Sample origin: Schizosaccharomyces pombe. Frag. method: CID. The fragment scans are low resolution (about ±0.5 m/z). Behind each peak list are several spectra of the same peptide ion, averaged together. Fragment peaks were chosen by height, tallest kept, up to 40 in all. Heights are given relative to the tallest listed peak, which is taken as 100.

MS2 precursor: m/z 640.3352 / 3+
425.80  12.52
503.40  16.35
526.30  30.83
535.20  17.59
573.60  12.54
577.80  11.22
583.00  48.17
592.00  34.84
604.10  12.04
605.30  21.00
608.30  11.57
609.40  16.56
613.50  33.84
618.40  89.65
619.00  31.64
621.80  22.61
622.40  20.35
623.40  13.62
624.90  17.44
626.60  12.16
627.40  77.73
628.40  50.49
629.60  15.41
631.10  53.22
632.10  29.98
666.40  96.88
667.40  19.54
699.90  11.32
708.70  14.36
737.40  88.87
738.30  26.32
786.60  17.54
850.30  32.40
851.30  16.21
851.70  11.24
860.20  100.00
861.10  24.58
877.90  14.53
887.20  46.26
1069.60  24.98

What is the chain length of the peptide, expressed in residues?
17 residues in total.

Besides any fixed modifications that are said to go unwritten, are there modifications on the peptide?
No, none to report.

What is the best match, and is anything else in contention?
TVFPHLESSAIAYDLQK
How sure: 0.99

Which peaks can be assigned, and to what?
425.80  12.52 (y7^2)
503.40  16.35 (y4)
526.30  30.83 (b10-18^2)
535.20  17.59 (b10^2)
573.60  12.54 (?)
577.80  11.22 (?)
583.00  48.17 (b11-18^2)
592.00  34.84 (b11^2)
604.10  12.04 (?)
605.30  21.00 (?)
608.30  11.57 (?)
609.40  16.56 (?)
613.50  33.84 (?)
618.40  89.65 (b12-18^2)
619.00  31.64 (?)
621.80  22.61 (?)
622.40  20.35 (?)
623.40  13.62 (?)
624.90  17.44 (?)
626.60  12.16 (?)
627.40  77.73 (b12^2)
628.40  50.49 (?)
629.60  15.41 (?)
631.10  53.22 (?)
632.10  29.98 (?)
666.40  96.88 (y5)
667.40  19.54 (y5 iso1)
699.90  11.32 (b13-18^2)
708.70  14.36 (?)
737.40  88.87 (y6)
738.30  26.32 (y6 iso1)
786.60  17.54 (y14^2)
850.30  32.40 (y7)
851.30  16.21 (y7 iso1)
851.70  11.24 (?)
860.20  100.00 (y15^2)
861.10  24.58 (?)
877.90  14.53 (?)
887.20  46.26 (b16^2)
1069.60  24.98 (b10)

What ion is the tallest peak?
The m/z 860.20 peak is y15^2, meaning the last 15 residues (FPHLESSAIAYDLQK), charge 2+.

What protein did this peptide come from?
CUE domain-containing protein 4, mitochondrial (SPCC4G3.13c, P87238), residues 58 to 74.

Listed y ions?
y4, y5, y6, y7, y14 and y15.

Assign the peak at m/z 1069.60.
m/z: 1069.60 | Ion: b10 | Description: the first 10 residues (TVFPHLESSA), charge 1+